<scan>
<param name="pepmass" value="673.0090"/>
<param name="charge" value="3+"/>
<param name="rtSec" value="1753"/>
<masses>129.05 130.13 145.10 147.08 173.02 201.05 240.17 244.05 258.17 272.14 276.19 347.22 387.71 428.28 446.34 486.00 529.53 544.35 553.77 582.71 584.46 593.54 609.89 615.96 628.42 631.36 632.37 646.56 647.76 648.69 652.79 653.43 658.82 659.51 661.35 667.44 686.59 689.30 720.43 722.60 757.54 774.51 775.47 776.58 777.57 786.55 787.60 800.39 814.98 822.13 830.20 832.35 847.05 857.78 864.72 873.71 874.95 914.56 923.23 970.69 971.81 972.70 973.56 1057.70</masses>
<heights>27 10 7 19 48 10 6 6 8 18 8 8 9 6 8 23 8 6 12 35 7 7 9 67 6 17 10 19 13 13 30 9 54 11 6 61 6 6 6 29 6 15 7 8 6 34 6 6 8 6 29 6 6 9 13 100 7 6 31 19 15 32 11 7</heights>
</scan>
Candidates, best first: {"[Carbamyl]-EVSSKEEQSPVKAEVAEK": "very likely"}
PTMs: carbamylation on the N-terminus | Theoretical neutral mass: 2016.0011 Da | Precursor mass error: +2.0 ppm | Share of listed intensity explained: 65% | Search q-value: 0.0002 | Protein: Microtubule-associated protein 1B (Map1b, P14873) | Protein positions: 606-623
Peak identities:
y(8)+ or y(16)++: 873.71
y(17)+++: 615.96
precursor-H2O+++: 667.44
b(1)+: 173.02
y(16)+++: 582.71
y(14)++ or b(14)++: 786.55
y(17)++: 923.23
y(15)++: 830.20
y(13)++: 722.60
y(9)++: 486.00
y(6)+: 646.56
y(1)+: 147.08
y(9)+: 970.69
b(2)+: 272.14
y(7)+: 774.51
y(9)+ iso1: 971.81
y(16)-H2O++: 864.72
y(15)+++: 553.77
y(7)++: 387.71
y(2)-H2O+: 258.17
y(3)+: 347.22
y(4)+ or b(4)+: 446.34
y(2)+: 276.19
y(10)++: 529.53
a(1)+: 145.10
y(11)++: 593.54
y(10)+: 1057.70
y(7)+ iso1: 775.47
y(11)-H2O++: 584.46
b(7)+: 832.35
b(12)++: 686.59
y(6)-H2O+: 628.42
y(7)-NH3+: 757.54

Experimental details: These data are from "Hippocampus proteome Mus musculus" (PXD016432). The sample was obtained from Mus musculus. The sample was digested using trypsin. Acquisition details: instrument Orbitrap Fusion ETD, fragmentation HCD. Fragment masses are of low resolution, good to about 0.5 m/z.